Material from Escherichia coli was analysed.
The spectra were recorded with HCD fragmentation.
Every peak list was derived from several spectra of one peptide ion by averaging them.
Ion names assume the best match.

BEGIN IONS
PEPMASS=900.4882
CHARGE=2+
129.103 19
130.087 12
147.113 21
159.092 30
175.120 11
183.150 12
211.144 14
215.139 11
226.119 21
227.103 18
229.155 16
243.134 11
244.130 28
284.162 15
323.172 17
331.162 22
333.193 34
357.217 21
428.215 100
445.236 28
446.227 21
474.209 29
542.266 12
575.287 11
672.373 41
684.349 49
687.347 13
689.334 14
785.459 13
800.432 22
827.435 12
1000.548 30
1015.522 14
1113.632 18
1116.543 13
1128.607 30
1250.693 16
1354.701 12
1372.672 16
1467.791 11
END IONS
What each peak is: {"y5": 672.373, "y2": 333.193, "b10": 1128.607, "imm. W": 159.092, "y8": 1000.548, "b7": 800.432, "y1": 147.113, "y1-H2O": 129.103, "int PE": 227.103, "y9": 1113.632, "y10": 1250.693, "b3-H2O": 284.162, "b9": 1015.522, "int LP": 211.144, "b6": 687.347, "y6": 785.459, "int LP-CO": 183.150, "b12": 1354.701, "b14(2+)": 827.435, "y1-NH3": 130.087, "int EL-CO": 215.139, "int EL": 243.134, "b13": 1467.791}
Peptide call: VTTFTHLSQLPELWK
Certainty: firm, 99%
Modified residues: none | Elemental formula: C85H130N20O23 | Share of listed intensity explained: 50% | Bonds covered: 8 of 14 | Order taken from the database: V1-T5, S8-Q9, P11-E12